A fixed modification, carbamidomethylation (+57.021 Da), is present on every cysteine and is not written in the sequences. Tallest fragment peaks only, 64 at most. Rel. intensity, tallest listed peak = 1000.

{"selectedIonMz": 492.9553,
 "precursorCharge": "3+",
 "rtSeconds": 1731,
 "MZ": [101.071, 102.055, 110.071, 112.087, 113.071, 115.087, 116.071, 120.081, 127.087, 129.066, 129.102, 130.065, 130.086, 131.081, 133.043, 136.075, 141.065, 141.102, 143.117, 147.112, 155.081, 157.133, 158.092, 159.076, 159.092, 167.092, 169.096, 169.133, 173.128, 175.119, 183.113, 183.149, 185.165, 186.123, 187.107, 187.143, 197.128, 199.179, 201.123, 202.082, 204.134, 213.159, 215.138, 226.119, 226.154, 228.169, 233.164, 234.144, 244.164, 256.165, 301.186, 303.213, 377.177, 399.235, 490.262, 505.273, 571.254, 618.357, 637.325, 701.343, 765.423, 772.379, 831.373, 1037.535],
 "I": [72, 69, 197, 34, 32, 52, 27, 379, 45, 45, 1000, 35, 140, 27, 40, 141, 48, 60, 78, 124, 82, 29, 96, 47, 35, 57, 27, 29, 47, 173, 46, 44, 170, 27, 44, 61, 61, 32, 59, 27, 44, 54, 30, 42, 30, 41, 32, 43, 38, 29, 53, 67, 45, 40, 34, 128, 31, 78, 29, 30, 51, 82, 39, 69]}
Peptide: VKVISGQFLSDRK
Assignment confidence: high, 99%
Other contenders: none
Modified residues: none
Elemental formula: C66H113N19O19
Calculated mass: 1475.8460 Da
Precursor error: -1.3 ppm
Source protein: 1-phosphatidylinositol 4,5-bisphosphate phosphodiesterase beta-3 (PLCB3, Q01970)
Taxon: Homo sapiens
Observed mass: 1475.844 Da
What each peak is:
* 101.07 = Imm-Q
* 112.09 = Imm-R-NH3
* 120.08 = Imm-F
* 129.10 = y1-H2O
* 130.09 = y1-NH3
* 147.11 = y1
* 228.17 = b2
* 303.21 = y2
* 505.27 = y4
* 618.36 = y5
* 765.42 = y6
* 1037.54 = y9

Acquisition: The sample is from Homo sapiens. The sample: strain: HUVEC (primary human umbilical vein endothelial cells); material: endothelial cells; extract: cytoplasmic protein fraction; treatment: untreated control; method: Q Exactive, data-dependent acquisition, label-free. The peptides result from digestion with trypsin. Fragmentation method: HCD.